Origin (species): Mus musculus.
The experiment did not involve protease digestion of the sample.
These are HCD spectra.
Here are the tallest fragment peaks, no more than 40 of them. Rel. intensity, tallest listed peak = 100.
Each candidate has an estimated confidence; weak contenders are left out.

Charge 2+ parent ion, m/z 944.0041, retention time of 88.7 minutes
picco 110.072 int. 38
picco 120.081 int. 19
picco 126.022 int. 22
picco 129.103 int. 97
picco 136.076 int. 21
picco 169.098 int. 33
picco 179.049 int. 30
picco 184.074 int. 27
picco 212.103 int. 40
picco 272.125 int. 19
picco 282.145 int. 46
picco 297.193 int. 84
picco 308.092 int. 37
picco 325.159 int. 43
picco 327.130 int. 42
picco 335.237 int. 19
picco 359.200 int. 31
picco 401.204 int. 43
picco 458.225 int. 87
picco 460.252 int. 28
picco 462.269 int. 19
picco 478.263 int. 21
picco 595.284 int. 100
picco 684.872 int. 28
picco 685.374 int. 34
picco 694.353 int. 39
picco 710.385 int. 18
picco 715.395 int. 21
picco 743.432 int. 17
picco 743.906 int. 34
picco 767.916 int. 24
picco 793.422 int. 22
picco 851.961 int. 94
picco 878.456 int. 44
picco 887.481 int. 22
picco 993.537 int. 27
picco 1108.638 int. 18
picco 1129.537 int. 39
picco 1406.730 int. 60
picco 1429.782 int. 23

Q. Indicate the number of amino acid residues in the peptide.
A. Its length is 19 residues.

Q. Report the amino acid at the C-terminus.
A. L/I, that is, leucine or isoleucine.

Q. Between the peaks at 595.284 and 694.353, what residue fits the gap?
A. A residue mass of 99.068, that of valine (V), matches the observed gap of 99.069.

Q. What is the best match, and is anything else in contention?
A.
#1 (ac)-AAPAKGENLSLVVHGPGDI	0.99

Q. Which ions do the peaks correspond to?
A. H immonium (110.072) | int. AP (169.098) | int. GPG (212.103) | b3 (282.145) | int. PAK (297.193) | int. GPGD (327.130) | y4 (401.204) | y5 (458.225) | y6 (595.284) | y7 (694.353) | b14^2 (715.395) | b15^2 (743.906) | y15^2 (767.916) | y8 (793.422) | y17^2 (851.961) | b18^2 (878.456) | y18^2 (887.481) | y10 (993.537) | y14 (1406.730) | b14 (1429.782)

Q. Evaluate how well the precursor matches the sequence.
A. Theoretical m/z 944.0022; mass error +2.1 ppm.

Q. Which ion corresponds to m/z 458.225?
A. m/z 458.225, ion y5, the last 5 residues (GPGDI), charge 1+.

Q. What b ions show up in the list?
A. b3, b14, b15 and b18.

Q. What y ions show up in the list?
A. y4, y5, y6, y7, y8, y10, y14, y15, y17 and y18.